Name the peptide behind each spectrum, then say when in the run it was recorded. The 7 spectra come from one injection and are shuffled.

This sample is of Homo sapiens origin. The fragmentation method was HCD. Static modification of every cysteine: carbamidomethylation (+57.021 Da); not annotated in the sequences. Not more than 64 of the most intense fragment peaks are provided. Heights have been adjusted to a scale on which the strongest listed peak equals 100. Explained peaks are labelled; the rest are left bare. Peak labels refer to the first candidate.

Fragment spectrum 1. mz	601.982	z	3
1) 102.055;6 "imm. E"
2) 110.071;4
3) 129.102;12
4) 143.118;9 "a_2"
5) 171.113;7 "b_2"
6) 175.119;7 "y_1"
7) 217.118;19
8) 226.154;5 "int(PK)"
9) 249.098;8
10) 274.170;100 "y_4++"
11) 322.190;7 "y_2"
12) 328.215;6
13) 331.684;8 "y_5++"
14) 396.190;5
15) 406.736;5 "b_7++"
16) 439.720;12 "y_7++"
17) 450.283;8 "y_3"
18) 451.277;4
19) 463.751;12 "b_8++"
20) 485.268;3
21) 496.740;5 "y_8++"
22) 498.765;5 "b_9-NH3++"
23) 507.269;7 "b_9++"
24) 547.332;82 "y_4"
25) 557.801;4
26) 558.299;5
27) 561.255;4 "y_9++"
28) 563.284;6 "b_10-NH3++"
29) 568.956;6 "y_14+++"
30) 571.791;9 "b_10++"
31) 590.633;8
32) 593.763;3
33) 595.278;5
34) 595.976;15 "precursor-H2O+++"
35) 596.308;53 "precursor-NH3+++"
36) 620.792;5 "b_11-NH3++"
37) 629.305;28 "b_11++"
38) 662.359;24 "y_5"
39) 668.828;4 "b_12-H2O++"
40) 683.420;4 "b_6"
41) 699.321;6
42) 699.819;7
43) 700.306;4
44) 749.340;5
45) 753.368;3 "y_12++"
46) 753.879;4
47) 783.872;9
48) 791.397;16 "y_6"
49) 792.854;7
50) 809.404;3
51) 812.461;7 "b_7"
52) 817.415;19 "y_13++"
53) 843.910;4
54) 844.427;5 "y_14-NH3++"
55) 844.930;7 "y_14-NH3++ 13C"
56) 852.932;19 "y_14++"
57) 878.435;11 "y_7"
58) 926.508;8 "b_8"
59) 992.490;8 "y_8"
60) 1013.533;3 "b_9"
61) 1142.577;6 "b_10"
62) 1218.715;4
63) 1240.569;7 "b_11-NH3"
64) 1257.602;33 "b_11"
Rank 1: VAKREVENSEDPKFR [99%]
RT: 20.4 min

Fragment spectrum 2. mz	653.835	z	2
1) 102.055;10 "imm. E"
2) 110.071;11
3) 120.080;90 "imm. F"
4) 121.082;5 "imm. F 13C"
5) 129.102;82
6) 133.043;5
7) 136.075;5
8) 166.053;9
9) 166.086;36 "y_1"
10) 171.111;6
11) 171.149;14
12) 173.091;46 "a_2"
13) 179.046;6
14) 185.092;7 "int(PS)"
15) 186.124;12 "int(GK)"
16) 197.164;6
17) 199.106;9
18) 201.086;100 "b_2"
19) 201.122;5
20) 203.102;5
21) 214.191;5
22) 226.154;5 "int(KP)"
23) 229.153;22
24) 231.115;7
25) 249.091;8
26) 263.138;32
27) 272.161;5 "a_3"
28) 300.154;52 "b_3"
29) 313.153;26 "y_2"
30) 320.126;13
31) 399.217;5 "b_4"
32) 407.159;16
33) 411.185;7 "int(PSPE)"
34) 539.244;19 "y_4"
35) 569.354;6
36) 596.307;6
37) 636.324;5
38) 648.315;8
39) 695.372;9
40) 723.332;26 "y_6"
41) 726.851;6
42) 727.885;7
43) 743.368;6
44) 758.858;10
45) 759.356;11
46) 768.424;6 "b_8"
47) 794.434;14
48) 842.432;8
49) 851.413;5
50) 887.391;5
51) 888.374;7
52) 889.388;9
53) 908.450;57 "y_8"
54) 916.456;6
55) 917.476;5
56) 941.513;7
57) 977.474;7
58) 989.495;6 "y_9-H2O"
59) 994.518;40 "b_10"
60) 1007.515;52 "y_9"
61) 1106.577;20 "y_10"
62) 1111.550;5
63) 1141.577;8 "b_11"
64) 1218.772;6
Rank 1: AEVVGKPSPEFF [99%]
RT: 44.5 min

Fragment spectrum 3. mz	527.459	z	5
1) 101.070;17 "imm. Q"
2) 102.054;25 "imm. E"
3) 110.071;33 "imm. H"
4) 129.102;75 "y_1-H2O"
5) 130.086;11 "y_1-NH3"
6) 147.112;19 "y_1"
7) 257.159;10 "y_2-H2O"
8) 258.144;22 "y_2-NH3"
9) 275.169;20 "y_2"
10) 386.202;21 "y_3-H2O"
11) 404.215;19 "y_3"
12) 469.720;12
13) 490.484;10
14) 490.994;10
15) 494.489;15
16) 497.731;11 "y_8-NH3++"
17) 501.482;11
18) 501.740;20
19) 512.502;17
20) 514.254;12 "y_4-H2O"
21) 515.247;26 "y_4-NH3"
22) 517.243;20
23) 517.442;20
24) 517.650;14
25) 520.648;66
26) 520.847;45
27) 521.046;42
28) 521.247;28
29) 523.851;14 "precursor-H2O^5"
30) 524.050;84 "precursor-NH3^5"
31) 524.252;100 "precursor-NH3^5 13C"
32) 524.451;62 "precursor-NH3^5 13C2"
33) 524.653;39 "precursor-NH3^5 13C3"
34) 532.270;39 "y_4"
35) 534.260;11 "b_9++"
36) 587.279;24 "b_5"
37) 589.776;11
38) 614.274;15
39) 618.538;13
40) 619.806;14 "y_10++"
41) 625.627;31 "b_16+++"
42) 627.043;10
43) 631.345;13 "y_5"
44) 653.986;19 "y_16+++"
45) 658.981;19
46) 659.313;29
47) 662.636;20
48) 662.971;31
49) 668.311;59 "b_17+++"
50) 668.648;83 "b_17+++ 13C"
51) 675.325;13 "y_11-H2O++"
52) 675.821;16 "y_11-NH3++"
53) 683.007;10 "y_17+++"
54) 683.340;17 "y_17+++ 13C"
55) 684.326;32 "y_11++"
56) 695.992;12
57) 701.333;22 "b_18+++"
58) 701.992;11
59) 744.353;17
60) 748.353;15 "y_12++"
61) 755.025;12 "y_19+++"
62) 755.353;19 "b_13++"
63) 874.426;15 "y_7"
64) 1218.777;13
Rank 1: KNQSESHKQAQENLHDQVQEQK [99%]
RT: 16.8 min

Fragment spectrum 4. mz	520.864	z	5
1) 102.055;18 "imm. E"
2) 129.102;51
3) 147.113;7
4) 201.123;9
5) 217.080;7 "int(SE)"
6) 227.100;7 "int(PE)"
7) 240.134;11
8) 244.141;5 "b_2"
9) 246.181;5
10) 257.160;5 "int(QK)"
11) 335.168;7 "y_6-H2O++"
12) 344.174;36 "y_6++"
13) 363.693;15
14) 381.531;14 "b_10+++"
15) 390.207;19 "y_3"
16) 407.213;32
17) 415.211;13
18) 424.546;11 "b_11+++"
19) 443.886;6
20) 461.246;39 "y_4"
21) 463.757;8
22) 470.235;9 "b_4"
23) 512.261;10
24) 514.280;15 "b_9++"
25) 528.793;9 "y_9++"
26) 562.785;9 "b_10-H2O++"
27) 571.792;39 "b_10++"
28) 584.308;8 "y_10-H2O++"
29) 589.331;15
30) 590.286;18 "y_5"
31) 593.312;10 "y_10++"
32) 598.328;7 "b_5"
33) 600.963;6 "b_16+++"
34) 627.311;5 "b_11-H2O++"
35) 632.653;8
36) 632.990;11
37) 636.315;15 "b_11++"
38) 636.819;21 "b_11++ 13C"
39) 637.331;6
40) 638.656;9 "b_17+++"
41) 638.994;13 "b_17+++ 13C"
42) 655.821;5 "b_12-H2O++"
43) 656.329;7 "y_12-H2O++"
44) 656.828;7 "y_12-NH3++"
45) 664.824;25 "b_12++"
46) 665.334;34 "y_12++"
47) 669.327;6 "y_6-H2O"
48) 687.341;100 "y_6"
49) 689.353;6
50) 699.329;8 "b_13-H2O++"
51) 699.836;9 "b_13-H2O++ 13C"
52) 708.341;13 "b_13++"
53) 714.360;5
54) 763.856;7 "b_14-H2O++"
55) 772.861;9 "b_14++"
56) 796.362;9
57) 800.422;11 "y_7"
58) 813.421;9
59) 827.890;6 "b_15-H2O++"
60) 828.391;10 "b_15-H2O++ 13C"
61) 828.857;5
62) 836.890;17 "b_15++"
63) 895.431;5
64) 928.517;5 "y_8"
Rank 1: RSPEKKATEDEGSEQKIPEATNR [99%]
RT: 19.4 min

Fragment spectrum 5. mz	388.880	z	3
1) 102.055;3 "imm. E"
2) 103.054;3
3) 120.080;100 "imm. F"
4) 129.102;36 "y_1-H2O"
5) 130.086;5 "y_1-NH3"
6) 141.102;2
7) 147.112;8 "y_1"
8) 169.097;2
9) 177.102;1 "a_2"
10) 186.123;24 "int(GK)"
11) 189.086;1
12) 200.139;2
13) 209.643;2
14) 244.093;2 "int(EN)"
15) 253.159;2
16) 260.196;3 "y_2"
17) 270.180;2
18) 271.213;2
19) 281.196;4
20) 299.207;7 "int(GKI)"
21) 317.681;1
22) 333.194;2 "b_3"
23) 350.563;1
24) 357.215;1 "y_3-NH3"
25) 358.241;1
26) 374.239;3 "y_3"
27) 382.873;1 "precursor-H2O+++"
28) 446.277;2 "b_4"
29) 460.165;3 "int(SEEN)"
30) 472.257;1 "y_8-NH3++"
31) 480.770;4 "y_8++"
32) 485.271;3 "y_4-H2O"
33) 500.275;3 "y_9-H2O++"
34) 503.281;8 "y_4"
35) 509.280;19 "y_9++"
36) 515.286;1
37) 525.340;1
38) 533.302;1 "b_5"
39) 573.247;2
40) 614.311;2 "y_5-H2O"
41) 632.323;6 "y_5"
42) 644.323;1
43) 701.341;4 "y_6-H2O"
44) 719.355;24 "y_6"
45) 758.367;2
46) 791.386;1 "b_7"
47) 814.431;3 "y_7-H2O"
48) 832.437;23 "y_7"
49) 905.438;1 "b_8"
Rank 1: FGKISEENIK [99%]
RT: 26.8 min

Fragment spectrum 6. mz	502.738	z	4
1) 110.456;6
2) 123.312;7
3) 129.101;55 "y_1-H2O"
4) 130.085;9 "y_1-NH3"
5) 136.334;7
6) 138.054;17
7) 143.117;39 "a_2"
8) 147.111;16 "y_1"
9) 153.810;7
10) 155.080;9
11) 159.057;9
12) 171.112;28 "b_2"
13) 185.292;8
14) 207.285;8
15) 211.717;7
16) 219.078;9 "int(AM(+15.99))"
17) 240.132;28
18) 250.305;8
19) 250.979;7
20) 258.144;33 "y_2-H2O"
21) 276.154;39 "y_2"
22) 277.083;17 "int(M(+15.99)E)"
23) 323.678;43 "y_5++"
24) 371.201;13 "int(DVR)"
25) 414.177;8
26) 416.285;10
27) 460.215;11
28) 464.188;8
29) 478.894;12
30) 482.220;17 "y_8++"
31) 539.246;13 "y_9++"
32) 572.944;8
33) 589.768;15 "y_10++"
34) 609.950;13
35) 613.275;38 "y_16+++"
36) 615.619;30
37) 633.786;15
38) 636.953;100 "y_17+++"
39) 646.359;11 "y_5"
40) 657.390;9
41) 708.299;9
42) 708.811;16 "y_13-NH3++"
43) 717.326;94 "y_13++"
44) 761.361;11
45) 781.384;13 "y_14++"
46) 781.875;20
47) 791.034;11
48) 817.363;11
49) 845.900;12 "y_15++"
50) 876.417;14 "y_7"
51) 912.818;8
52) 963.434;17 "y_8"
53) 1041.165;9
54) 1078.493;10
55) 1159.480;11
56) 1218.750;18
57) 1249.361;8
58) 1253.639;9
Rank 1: VAM(+15.99)EKPASTNSDDVRDEK [99%]
RT: 17.5 min

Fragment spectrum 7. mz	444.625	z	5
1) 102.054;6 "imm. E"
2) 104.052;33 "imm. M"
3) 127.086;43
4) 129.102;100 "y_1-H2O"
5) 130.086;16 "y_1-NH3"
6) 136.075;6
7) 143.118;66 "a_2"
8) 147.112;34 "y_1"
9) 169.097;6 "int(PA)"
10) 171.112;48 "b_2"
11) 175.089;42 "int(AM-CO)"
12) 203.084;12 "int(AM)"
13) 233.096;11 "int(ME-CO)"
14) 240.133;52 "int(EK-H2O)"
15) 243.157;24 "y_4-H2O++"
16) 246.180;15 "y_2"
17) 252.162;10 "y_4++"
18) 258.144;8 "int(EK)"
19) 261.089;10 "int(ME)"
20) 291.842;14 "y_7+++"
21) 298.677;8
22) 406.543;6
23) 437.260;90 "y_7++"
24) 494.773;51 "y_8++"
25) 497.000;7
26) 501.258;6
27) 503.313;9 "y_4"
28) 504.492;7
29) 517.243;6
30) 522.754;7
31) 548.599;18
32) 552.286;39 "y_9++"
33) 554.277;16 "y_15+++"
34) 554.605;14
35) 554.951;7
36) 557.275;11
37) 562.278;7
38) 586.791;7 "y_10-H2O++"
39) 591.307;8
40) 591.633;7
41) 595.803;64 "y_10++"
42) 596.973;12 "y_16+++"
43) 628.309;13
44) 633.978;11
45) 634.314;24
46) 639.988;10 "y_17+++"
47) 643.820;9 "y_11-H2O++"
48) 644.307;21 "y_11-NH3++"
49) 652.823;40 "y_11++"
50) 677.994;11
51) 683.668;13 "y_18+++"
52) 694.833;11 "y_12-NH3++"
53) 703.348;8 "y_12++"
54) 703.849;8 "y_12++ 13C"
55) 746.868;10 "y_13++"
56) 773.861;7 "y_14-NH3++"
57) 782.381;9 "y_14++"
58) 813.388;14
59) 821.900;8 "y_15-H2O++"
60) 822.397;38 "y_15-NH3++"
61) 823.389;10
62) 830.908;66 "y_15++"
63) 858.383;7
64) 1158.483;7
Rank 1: VAMEKPASTNSDDVRDEKVK [99%]
RT: 21.9 min